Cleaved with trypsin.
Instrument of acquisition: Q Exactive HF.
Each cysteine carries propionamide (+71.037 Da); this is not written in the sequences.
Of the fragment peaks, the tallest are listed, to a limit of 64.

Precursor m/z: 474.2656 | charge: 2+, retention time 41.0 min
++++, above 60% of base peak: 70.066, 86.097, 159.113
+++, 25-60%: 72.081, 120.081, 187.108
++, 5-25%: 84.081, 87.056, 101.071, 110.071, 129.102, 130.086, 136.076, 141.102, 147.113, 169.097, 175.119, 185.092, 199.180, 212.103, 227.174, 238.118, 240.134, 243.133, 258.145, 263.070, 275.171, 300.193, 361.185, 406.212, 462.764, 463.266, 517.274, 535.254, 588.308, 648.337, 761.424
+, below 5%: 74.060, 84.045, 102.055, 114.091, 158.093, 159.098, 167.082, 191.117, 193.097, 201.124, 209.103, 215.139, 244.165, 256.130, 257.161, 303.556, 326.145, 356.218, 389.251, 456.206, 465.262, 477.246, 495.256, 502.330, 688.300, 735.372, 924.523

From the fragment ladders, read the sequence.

The precursor sits at m/z 474.2656 with charge 2+, so the neutral mass is 946.517 Da.

y series, C-terminal residue first, counted from water plus a proton (19.018):
y1 147.113: +128.095 = K
y2 275.171: +128.058 = Q
y3 406.212: +131.041 = M
y4 535.254: +129.042 = E
y5 648.337: +113.083 = L/I
y6 761.424: +113.087 = L/I
What is left from the last y ion to MH+: 186.10 = a gap that could be S + V

b ladder from the N-terminus, baseline proton = 1.007:
b2 187.108: +186.101 = a gap that could be S + V
b3 300.193: +113.085 = L/I

These steps get as far as [186.101 Da]LLEMQK, leaving the gaps open. I and L are not distinguished.

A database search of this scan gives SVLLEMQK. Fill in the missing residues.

The gap of 186.101 is SV, calculated 186.100.
The whole peptide comes to 946.516 Da, against 946.517 measured.

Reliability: near certain, 99%
Assigned peaks:
| m/z | ion |
|---|---|
| 147.113 | y1 +K |
| 275.171 | y2 +Q |
| 406.212 | y3 +M |
| 535.254 | y4 +E |
| 648.337 | y5 +L |
| 761.424 | y6 +L |
| 187.108 | b2 +SV |
| 300.193 | b3 +L |
| 129.102 | y1-H2O |
| 130.086 | y1-NH3 |
| 257.161 | y2-H2O |
| 258.145 | y2-NH3 |
| 169.097 | b2-H2O |
| 159.113 | a2 |
| 465.262 | parent-H2O(2+) |
| 199.180 | int(LL-CO) |
| 215.139 | int(LE-CO) |
| 227.174 | int(LL) |
| 243.133 | int(LE) |
| 356.218 | int(LLE) |
| 72.081 | immonium V |
| 84.045 | immonium E-H2O |
| 84.081 | immonium K-NH3 |
| 86.097 | immonium L/I |
| 101.071 | immonium Q |
| 102.055 | immonium E |